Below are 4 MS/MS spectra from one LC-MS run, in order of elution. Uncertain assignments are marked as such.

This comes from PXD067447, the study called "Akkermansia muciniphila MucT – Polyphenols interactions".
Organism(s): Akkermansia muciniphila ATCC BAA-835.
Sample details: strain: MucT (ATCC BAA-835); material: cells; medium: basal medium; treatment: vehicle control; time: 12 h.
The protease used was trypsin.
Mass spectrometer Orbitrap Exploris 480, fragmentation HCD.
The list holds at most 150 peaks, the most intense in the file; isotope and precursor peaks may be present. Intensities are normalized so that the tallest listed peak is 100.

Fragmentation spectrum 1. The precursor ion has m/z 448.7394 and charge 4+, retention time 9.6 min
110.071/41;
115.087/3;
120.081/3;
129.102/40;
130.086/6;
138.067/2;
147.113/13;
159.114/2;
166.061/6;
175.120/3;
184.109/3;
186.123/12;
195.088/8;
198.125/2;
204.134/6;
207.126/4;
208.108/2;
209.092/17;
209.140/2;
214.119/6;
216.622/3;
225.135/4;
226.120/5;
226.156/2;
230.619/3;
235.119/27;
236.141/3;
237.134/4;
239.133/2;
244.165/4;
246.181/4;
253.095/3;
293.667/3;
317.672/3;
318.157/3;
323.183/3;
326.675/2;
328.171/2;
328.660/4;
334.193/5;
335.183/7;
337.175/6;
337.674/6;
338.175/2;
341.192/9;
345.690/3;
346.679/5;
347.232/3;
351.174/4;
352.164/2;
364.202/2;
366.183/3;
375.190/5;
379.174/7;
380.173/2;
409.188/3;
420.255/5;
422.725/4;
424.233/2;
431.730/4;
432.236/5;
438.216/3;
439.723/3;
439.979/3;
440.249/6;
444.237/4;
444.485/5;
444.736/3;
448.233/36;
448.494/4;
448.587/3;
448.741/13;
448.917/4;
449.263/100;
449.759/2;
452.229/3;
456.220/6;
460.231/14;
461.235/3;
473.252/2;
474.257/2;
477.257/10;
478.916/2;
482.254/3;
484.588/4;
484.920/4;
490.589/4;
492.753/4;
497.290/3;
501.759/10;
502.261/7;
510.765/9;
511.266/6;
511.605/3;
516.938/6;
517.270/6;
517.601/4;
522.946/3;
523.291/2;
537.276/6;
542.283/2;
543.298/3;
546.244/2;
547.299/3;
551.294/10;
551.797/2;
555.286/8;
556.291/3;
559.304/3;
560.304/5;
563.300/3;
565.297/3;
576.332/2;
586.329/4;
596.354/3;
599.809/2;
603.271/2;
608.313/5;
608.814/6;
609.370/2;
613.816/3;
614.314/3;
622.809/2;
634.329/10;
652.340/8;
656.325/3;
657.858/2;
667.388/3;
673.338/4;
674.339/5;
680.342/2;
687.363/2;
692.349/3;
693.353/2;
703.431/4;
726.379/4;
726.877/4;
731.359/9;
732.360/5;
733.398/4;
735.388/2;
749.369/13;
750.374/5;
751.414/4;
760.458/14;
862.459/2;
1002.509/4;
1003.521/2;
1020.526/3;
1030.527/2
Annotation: y1 +K at 147.113, y2 +G at 204.134, y3 +H at 341.192, y4 +D at 456.220, y5 +V at 555.286, y6 +H at 692.349, y6++ at 346.679, y7 +G at 749.369, y7++ at 375.190, y8 +I at 862.459, y8++ at 431.730, y9++ +T at 482.254, y10 +G at 1020.526, y10++ at 510.765, y11++ +V at 560.304, y14++ +HVN at 735.388, y14+++ at 490.589, y15+++ +P at 522.946, b2 +N(-nh3)K at 226.120, b4 +PH at 460.231, b4++ at 230.619, b5 +V at 559.304, b6 +N at 673.338, b6++ at 337.175, b14++ at 726.379, b14+++ at 484.588, y1-H2O at 129.102, y1-NH3 at 130.086, y2-H2O at 186.123, y3-H2O at 323.183, y4-H2O at 438.216, y5-H2O at 537.276, y6-H2O at 674.339, y7-H2O at 731.359, y7-H2O++ at 366.183, y8-H2O++ at 422.725, y9-H2O++ at 473.252, y10-H2O at 1002.509, y10-H2O++ at 501.759, y11-H2O++ at 551.294, y12-H2O++ at 608.313, y12-NH3++ at 608.814, y13-H2O++ at 657.858, b2-H2O at 208.108, b2-NH3 at 209.092, b5-NH3 at 542.283, b6-NH3 at 656.325, b6-H2O++ at 328.171, b6-NH3++ at 328.660, a2 at 198.125, a4 at 432.236, precursor-H2O++++ at 444.237, precursor-NH3++++ at 444.485, precursor++++ at 448.741, internal GH at 195.088, internal PH-CO at 207.126, internal HV-CO at 209.140, internal VN at 214.119, internal KP at 226.156, internal PH at 235.119, internal HV at 237.134, internal DH at 253.095, internal HVD at 352.164, internal PHVN at 448.233, internal PHVNV at 547.299, imm H at 110.071, precursor-NH3++++ M+1 at 444.736, b4 M+1 at 461.235, b14+++ M+1 at 484.920, y10-H2O++ M+1 at 502.261, y10++ M+1 at 511.266, y11-H2O++ M+1 at 551.797, y5 M+1 at 556.291, y6 M+1 at 693.353, b14++ M+1 at 726.877, y7-H2O M+1 at 732.360, y7 M+1 at 750.374, y10-H2O M+1 at 1003.521
Interpretation: N(-nh3)KPHVNVGTIGHVDHGK
Confidence: uncertain
Other possibilities: NKPHVN(-nh3)VGTIGHVDHGK, outside chance
The doubt is over which residue is modified.

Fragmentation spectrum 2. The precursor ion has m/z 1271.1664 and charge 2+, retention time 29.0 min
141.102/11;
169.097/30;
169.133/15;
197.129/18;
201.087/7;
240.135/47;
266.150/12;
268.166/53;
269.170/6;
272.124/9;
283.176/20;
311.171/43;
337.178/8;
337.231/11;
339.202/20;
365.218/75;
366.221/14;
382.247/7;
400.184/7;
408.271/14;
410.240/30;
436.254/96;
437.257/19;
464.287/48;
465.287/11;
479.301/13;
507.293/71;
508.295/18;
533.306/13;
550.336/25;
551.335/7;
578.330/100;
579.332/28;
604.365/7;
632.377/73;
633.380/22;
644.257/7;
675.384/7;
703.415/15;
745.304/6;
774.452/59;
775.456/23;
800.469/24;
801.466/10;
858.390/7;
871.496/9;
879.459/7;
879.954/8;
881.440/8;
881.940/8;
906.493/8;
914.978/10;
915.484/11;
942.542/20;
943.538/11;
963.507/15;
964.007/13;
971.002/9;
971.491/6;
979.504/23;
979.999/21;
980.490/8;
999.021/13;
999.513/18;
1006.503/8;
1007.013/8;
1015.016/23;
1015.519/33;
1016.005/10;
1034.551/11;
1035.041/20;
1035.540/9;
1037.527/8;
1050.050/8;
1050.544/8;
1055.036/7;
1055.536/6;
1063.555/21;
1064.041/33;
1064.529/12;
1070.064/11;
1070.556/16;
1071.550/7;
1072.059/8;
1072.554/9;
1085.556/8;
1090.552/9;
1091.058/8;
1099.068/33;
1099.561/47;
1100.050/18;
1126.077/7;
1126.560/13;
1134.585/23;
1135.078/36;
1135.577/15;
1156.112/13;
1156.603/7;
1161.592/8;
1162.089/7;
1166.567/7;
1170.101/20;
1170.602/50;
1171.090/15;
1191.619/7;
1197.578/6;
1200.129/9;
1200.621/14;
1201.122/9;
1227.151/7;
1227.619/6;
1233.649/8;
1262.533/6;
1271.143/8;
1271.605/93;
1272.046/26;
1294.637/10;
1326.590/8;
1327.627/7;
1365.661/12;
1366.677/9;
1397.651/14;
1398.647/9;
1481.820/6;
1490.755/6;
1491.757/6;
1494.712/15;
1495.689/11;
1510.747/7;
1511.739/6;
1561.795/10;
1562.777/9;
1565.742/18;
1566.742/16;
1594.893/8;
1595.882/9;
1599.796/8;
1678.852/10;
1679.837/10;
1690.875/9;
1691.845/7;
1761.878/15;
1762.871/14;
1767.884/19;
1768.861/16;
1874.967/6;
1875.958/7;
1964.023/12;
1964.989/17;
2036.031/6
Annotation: y15 at 1599.796, y17 +PA at 1767.884, y24++ at 1200.129, b3 +AAP at 240.135, b4 +A at 311.171, b6 +PV at 507.293, b7 +A at 578.330, b8 +P at 675.384, b9 +V at 774.452, b10 +P at 871.496, b11 +A at 942.542, b16 at 1481.820, b17 +L at 1594.893, b21++ at 1034.551, b22++ +A at 1070.064, b23++ +E at 1134.585, b24++ +A at 1170.101, y24-NH3++ at 1191.619, b23-NH3++ at 1126.077, b24-NH3++ at 1161.592, a4 at 283.176, a6 at 479.301, a7 at 550.336, internal PAP at 266.150, internal APV at 268.166, internal AEA at 272.124, internal APVA at 339.202, internal PAPV at 365.218, internal QAEA at 400.184, internal PAPVA at 436.254, internal PVAPV at 464.287, internal PAPVAP at 533.306, internal APV M+1 at 269.170, internal PAPV M+1 at 366.221, internal PAPVA M+1 at 437.257, internal PVAPV M+1 at 465.287, b6 M+1 at 508.295, a7 M+1 at 551.335, b7 M+1 at 579.332, b9 M+1 at 775.456, b11 M+1 at 943.538, b22++ M+1 at 1070.556, b23++ M+1 at 1135.078, b23++ M+2 at 1135.577, b24-NH3++ M+1 at 1162.089, b24++ M+1 at 1170.602, y24++ M+1 at 1200.621, y24++ M+2 at 1201.122
Interpretation: AAPAPVAPVPAPAKNELTDEQAEAIA
Confidence: secure

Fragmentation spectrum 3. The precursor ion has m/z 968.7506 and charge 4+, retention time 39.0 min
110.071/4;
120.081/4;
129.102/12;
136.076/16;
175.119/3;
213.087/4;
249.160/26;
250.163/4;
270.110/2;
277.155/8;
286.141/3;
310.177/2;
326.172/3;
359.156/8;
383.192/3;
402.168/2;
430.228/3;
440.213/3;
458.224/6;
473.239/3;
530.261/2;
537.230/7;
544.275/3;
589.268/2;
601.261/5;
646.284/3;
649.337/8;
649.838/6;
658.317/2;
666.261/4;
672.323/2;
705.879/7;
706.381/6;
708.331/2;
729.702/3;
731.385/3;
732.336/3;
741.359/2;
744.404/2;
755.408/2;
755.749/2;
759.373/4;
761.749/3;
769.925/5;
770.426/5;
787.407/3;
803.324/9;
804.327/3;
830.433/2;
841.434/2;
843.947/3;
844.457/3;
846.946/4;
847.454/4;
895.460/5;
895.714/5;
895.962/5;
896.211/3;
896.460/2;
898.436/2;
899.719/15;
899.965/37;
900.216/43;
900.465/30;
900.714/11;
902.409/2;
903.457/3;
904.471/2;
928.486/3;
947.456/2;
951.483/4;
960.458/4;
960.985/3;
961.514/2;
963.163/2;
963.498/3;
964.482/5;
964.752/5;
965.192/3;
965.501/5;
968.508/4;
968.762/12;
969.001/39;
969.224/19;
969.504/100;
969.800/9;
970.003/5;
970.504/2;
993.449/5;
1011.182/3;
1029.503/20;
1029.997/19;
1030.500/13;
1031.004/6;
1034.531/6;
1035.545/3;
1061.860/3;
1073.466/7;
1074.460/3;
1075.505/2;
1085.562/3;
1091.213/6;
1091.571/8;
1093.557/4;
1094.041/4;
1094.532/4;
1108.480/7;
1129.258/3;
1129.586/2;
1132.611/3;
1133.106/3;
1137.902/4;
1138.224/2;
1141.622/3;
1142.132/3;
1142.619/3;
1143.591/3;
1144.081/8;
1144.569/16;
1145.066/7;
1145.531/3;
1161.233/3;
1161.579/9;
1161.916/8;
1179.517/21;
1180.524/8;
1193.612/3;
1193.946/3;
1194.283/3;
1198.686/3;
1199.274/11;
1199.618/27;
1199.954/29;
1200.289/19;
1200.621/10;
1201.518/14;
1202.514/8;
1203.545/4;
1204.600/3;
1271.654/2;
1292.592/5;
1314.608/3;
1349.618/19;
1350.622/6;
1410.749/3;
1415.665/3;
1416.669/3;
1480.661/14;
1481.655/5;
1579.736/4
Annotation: y1 +R at 175.119, y4 +C(pam)GM at 537.230, y5 +E at 666.261, y6 +H at 803.324, y6++ at 402.168, y7 +V at 902.409, y9 +GN at 1073.466, y11 +GA at 1201.518, y11++ at 601.261, y12 +L at 1314.608, y13 +T at 1415.665, y13++ at 708.331, y19++ at 1029.503, y20++ +K at 1093.557, y34+++ at 1199.274, b2 +YL at 277.155, b15++ at 787.407, b16++ +L at 843.947, a2 at 249.160, precursor-NH3++++ at 964.482, internal PGD at 270.110, internal DLG at 286.141, internal LPD at 326.172, internal PDLG at 383.192, internal PGDLF at 530.261, imm H at 110.071, imm F at 120.081, imm Y at 136.076, a2 M+1 at 250.163, y6 M+1 at 804.327, y19++ M+1 at 1029.997, y19++ M+2 at 1030.500, y19++ M+3 at 1031.004, y9 M+1 at 1074.460, y34+++ M+1 at 1199.618, y34+++ M+2 at 1199.954, y34+++ M+3 at 1200.289, y11 M+1 at 1202.514, y13 M+1 at 1416.669
Interpretation: YLPDLGIAHHTIGNALKPGDLFLTLGAGNVHEC(pam)GMR
Confidence: outside chance

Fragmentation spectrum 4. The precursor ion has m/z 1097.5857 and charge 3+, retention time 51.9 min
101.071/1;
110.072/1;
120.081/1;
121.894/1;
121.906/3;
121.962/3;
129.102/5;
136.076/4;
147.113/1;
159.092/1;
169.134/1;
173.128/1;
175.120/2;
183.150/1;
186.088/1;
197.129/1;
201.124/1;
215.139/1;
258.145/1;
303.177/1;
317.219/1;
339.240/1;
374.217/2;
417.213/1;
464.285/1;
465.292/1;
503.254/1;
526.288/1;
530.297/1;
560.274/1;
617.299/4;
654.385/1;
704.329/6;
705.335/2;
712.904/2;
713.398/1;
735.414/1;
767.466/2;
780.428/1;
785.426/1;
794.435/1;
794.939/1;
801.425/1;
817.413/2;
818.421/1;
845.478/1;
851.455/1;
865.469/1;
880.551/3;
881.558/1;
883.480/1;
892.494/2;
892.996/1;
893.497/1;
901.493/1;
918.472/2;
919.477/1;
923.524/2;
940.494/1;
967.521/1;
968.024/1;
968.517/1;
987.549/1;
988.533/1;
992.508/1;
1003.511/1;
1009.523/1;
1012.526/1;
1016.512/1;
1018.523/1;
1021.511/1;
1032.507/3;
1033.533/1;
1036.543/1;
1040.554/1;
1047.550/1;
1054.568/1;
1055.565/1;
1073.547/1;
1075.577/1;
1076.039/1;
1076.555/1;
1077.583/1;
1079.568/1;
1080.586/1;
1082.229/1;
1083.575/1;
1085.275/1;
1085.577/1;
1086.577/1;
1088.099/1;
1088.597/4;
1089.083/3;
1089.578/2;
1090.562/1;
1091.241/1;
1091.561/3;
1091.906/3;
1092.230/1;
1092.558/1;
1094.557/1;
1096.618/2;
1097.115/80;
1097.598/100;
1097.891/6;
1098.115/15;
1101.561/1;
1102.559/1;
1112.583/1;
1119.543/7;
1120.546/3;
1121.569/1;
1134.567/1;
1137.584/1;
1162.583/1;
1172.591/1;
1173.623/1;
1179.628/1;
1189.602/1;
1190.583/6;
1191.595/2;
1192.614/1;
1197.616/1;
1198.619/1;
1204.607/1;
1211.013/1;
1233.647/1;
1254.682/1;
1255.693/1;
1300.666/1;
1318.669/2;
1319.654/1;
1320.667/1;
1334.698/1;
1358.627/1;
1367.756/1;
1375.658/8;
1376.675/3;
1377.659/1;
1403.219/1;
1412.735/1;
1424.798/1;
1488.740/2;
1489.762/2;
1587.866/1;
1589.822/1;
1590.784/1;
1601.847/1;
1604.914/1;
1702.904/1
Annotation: y1 +R at 175.120, y2 +Q at 303.177, y3 +A at 374.217, y4 +E at 503.254, y5 +G at 560.274, y6 +G at 617.299, y7 +S at 704.329, y8 +L at 817.413, y9 +T at 918.472, y10 +N at 1032.507, y11 +S at 1119.543, y12 +A at 1190.583, y14 +GQ at 1375.658, y15 +L at 1488.740, y17 +LT at 1702.904, y20++ +LGY at 1018.523, y26++ at 1318.669, b2 +IS at 201.124, b5 +DPL at 526.288, b6 +K at 654.385, b7 +L at 767.466, b8 +L at 880.551, b12 at 1254.682, b13 +L at 1367.756, b14 +G at 1424.798, b14++ at 712.904, b15 +Y at 1587.866, b15++ at 794.435, b17++ +LT at 901.493, y14-NH3 at 1358.627, y20-H2O++ at 1009.523, b15-H2O++ at 785.426, b17-H2O++ at 892.494, b21-NH3++ at 1077.583, a2 at 173.128, precursor-H2O+++ at 1091.241, precursor-NH3+++ at 1091.561, internal GQ at 186.088, internal LT-H2O at 197.129, internal LT at 215.139, internal LSG at 258.145, internal PLK at 339.240, imm Q at 101.071, imm Y at 136.076, y7 M+1 at 705.335, b15++ M+1 at 794.939, y8 M+1 at 818.421, b8 M+1 at 881.558, b17-H2O++ M+1 at 892.996, b17-H2O++ M+2 at 893.497, y9 M+1 at 919.477, y11 M+1 at 1120.546, y12 M+1 at 1191.595, b12 M+1 at 1255.693
Interpretation: ISDPLKLLSETGLGYLTLGQASNTLSGGEAQR picked at isotope +1
Confidence: secure